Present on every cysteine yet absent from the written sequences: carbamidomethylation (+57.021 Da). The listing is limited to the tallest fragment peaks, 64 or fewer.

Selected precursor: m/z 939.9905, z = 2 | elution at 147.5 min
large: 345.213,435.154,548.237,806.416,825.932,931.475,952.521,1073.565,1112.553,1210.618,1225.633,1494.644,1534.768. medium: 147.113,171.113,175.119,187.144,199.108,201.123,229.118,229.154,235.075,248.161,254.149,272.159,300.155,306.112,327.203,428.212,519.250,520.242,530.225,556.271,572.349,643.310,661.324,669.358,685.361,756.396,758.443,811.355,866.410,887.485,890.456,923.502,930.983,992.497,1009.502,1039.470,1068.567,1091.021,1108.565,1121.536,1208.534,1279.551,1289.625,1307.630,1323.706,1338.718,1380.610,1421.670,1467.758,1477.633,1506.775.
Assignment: VEAQQLHWESVGGLPTK
Reliability: very high
Molecular formula: C84H131N23O26
Calculated monoisotopic mass: 1877.9636 Da
Explained intensity: 51%
Bond coverage: 14 of 16
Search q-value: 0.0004
Measured neutral mass: 1877.966 Da
Labelled peaks: 147.113 is y1; 171.113 is GL internal; 199.108 is PT internal; 201.123 is a2; 229.118 is b2; 248.161 is y2; 272.159 is a3; 300.155 is b3; 327.203 is y3-H2O; 345.213 is y3; 428.212 is b4; 556.271 is b5; 669.358 is b6; 758.443 is y8; 806.416 is b7; 825.932 is y15++; 887.485 is y9; 890.456 is y16++; 930.983 is parent-H2O++; 931.475 is parent-NH3++; 992.497 is b8; 1073.565 is y10; 1121.536 is b9; 1210.618 is y11; 1289.625 is b11-H2O; 1307.630 is b11; 1323.706 is y12; 1421.670 is b13; 1506.775 is a14; 1534.768 is b14

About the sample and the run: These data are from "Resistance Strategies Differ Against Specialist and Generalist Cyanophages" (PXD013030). Sample conditions: organism: Synechococcus; treatment: cyanophage infection. Proteins were subjected to digestion with trypsin. Acquisition details: instrument Q Exactive, fragmentation HCD.